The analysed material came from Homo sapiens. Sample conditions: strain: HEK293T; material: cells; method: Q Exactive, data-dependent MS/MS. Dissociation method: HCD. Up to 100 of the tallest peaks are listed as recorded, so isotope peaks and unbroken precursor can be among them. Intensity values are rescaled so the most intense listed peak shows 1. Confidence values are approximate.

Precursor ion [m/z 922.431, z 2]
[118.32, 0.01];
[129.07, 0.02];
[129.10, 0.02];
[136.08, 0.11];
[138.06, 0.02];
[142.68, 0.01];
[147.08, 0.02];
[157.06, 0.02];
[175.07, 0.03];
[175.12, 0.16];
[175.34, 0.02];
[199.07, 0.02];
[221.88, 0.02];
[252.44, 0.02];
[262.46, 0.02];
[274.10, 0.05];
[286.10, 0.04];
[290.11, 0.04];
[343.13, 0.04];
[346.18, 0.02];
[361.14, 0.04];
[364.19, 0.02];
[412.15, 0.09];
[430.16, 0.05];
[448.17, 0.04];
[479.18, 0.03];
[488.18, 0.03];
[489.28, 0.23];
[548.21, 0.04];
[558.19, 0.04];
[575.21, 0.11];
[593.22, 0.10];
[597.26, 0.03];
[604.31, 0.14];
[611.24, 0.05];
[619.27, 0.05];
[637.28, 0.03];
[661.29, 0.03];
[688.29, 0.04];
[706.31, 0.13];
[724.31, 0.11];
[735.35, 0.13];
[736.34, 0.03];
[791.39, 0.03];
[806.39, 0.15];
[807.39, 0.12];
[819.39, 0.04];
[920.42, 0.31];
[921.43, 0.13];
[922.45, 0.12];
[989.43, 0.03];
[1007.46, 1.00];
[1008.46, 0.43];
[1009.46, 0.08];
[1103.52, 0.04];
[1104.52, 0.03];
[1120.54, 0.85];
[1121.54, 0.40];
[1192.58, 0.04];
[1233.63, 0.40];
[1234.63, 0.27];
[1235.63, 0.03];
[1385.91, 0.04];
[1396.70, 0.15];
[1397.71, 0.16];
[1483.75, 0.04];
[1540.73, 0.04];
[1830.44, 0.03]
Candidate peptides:
1. SSEGSYLLSNAMDNTVR: high, 99%
Mods: none
Molecular formula: C75H122N22O30S
Calculated mass: 1842.8418 Da
Bonds covered: 13 of 16
Precursor neutral mass: 1842.847 Da
Peak annotations:
* 136.08 = imm. Y
* 147.08 = a2
* 157.06 = b2-H2O
* 175.07 = b2
* 175.12 = y1
* 274.10 = internal SEG
* 286.10 = b3-H2O
* 343.13 = b4-H2O
* 346.18 = internal SYL-H2O
* 361.14 = b4
* 364.19 = internal SYL
* 430.16 = b5-H2O
* 448.17 = b5
* 489.28 = y4
* 593.22 = b6-H2O
* 604.31 = y5
* 611.24 = b6
* 706.31 = b7-H2O
* 724.31 = b7
* 735.35 = y6
* 736.34 = y6 M+1
* 806.39 = y7
* 807.39 = y7 M+1
* 819.39 = b8-H2O
* 920.42 = y8
* 921.43 = y8 M+1
* 1007.46 = y9
* 1008.46 = y9 M+1
* 1103.52 = y10-NH3
* 1104.52 = y10-NH3 M+1
* 1120.54 = y10
* 1121.54 = y10 M+1
* 1233.63 = y11
* 1234.63 = y11 M+1
* 1235.63 = y11 M+2
* 1396.70 = y12
* 1540.73 = y14